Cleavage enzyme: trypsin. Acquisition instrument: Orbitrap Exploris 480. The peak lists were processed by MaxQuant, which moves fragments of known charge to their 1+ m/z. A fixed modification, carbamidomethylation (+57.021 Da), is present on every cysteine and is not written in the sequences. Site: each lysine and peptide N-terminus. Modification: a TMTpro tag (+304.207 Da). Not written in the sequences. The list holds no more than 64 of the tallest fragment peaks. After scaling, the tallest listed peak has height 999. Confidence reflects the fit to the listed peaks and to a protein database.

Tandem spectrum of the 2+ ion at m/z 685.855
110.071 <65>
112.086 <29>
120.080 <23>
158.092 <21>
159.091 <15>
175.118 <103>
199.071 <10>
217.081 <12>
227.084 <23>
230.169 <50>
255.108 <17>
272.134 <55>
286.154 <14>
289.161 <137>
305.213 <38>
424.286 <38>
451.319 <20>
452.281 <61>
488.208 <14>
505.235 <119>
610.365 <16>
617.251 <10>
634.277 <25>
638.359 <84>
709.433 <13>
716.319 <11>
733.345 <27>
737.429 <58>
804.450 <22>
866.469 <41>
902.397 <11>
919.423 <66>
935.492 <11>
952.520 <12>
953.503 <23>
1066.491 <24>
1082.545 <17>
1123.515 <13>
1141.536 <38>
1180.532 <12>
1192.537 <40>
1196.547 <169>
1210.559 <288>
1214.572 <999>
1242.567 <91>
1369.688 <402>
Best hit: FWVESENR - secure
Monoisotopic mass: 1369.6951 Da
Share of listed intensity explained: 31%
Bond coverage: 7 of 7
Order taken from the database: none
Fragment matches: y2 (289.161); y4 (505.235); y1 (175.118); b2 (638.359); y7 (919.423); b1 (452.281); b3 (737.429); y2-NH3 (272.134); b4 (866.469); a1 (424.286); tag ion (305.213); imm. R-NH3 (112.086); y6 (733.345); y5 (634.277); imm. F (120.080); b5 (953.503); y1-NH3 (158.092); b6 (1082.545); a2 (610.365); imm. W (159.091); y4-NH3 (488.208); a3 (709.433); y7-NH3 (902.397); b5-H2O (935.492); y6-NH3 (716.319); y5-NH3 (617.251)